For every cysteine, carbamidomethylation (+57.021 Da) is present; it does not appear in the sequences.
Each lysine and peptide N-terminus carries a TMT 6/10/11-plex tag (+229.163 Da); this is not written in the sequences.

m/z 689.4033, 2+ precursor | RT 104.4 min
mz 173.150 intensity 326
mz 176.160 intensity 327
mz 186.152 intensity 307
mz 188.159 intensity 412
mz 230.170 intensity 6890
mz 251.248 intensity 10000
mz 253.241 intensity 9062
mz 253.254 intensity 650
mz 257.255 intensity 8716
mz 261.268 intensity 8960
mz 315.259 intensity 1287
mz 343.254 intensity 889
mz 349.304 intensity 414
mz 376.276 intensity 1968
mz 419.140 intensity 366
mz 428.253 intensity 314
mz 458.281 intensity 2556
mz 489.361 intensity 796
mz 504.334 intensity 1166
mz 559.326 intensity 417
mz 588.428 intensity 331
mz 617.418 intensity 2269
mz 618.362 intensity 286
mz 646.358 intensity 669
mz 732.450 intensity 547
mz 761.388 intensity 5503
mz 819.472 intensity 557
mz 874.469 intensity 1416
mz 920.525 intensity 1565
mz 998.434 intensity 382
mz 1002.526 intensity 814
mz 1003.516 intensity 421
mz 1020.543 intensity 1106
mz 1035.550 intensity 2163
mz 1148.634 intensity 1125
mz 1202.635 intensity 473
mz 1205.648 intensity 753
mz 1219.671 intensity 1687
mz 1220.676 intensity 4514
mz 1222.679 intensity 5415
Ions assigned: 376.276 is y1 +K | 504.334 is y2 +Q | 617.418 is y3 +L | 732.450 is y4 +D | 819.472 is y5 +S | 920.525 is y6 +T | 1035.550 is y7 +D | 343.254 is b1 +I | 458.281 is b2 +D | 559.326 is b3 +T | 646.358 is b4 +S | 761.388 is b5 +D | 874.469 is b6 +L | 1002.526 is b7 +Q | 315.259 is a1 | 618.362 is a4 | 419.140 is internal DTSD | 230.170 is cleaved tag
Possible sequences:
1. IDTSDLQK, very high, 99%
Mods: only the fixed ones; Mass error: +0.3 ppm; Intensity explained: 36%; Backbone bonds with an ion: 7 of 7; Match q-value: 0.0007; Species: Mytilus galloprovincialis; Order not shown by the fragments: none

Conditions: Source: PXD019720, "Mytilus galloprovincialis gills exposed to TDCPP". The sample was prepared from Mytilus galloprovincialis. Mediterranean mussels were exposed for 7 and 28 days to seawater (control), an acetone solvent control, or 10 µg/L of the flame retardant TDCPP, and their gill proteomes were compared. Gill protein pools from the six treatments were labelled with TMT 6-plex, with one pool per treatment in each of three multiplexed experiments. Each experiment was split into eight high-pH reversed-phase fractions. Sample details: run type: fraction series; material: gills; mixed conditions: control, solvent control (acetone) and TDCPP 10 µg/L at 7 and 28 days; extract: high pH reversed-phase peptide fraction; fraction: fraction 4. Digestion of the proteins employed trypsin. MS/MS acquired on LTQ Orbitrap Elite.